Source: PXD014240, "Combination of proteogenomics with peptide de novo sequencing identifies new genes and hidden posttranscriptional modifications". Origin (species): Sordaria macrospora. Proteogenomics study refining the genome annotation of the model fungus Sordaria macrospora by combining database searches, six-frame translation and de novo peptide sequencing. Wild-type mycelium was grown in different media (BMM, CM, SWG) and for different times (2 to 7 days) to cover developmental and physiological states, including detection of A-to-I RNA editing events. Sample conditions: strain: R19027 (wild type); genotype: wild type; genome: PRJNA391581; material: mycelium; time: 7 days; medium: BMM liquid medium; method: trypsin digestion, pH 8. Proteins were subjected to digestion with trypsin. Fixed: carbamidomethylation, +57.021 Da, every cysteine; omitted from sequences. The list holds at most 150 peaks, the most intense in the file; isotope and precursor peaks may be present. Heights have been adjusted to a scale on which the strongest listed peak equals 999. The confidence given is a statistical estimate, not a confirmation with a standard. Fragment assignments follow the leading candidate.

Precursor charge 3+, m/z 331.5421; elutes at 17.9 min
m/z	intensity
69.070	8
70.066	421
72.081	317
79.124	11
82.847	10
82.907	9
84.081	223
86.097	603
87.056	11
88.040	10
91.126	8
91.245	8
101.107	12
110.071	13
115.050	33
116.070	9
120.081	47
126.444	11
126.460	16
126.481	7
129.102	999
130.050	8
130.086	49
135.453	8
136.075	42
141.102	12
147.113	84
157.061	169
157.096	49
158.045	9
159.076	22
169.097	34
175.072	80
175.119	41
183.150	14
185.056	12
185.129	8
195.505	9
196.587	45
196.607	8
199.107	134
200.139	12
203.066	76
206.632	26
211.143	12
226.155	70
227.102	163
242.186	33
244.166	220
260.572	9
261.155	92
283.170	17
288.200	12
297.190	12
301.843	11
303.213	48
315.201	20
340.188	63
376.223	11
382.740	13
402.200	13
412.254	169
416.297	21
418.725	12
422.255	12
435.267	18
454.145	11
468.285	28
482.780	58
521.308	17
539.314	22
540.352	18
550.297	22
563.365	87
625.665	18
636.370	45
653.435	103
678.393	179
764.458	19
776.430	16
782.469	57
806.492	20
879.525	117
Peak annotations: 147.113 -> y(1) +K, 244.166 -> y(2) +P, 315.201 -> y(3) +A, 412.254 -> y(4) +P, 206.632 -> y(4)^2, 540.352 -> y(5) +K, 653.435 -> y(6) +L, 782.469 -> y(7) +E, 879.525 -> y(8) +P, 211.143 -> b(2) +LP, 340.188 -> b(3) +E, 129.102 -> y(1)-H2O, 130.086 -> y(1)-NH3, 226.155 -> y(2)-H2O, 297.190 -> y(3)-H2O, 764.458 -> y(7)-H2O, 382.740 -> y(7)-H2O^2, 435.267 -> b(4)-H2O, 563.365 -> b(5)-H2O, 183.150 -> a(2), 468.285 -> internal-PELK, 636.370 -> internal-PELKPA, 70.066 -> imm. P, 84.081 -> imm. K-NH3, 86.097 -> imm. L/I, 101.107 -> imm. K
Peptide call: LPELKPAPK (confidence 99%)
Modified residues: none | Chemical formula: C47H81N11O12 | Mass error: -2.2 ppm | Share of listed intensity explained: 62% | Species: Sordaria macrospora | Precursor neutral mass: 991.604 Da | Stretches of unproven order: none